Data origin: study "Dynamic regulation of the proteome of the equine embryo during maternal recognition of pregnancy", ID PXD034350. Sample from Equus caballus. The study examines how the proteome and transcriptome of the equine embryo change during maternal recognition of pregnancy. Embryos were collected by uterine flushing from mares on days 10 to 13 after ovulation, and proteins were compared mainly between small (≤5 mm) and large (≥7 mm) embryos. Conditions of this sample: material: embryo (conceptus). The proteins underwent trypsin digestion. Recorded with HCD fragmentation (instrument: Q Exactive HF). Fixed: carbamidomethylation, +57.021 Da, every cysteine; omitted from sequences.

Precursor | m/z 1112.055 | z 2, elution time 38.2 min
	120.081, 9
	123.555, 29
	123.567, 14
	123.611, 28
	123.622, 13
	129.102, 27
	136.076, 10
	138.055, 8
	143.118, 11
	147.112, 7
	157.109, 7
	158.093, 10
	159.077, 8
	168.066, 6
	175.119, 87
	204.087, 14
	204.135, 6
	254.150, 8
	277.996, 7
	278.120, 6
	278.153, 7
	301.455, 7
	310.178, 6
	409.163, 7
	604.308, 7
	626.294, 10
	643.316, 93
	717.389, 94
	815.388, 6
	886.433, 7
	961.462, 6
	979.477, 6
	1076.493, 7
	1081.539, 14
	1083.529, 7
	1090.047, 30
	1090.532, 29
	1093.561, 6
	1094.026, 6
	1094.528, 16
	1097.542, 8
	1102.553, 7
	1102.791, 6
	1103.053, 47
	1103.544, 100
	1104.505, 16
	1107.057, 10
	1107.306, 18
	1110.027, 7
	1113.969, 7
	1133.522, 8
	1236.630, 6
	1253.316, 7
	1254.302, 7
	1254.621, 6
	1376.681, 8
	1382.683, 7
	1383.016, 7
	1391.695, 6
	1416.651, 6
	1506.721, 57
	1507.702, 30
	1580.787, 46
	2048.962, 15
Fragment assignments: y1 (175.119), y5 (604.308), y6 (717.389), y8 (979.477), y11 (1236.630), y15 (1580.787), b7 (643.316), b9 (815.388), b10 (886.433), b15 (1391.695), b16 (1506.721), b21 (2048.962), y1-H2O (157.109), y1-NH3 (158.093), y8-H2O (961.462), b7-NH3 (626.294), precursor-H2O(2+) (1103.053), precursor-NH3(2+) (1103.544), internal GT (159.077), Imm-F (120.081)
Match: RGTGGVDTAATGSIFDISNLDR
Confidence: very likely, 90%
PTMs: none | Share of listed intensity explained: 56% | Protein: Creatine kinase U-type, mitochondrial (CKMT1B, A0A9L0RPV2) | Observed mass: 2222.095 Da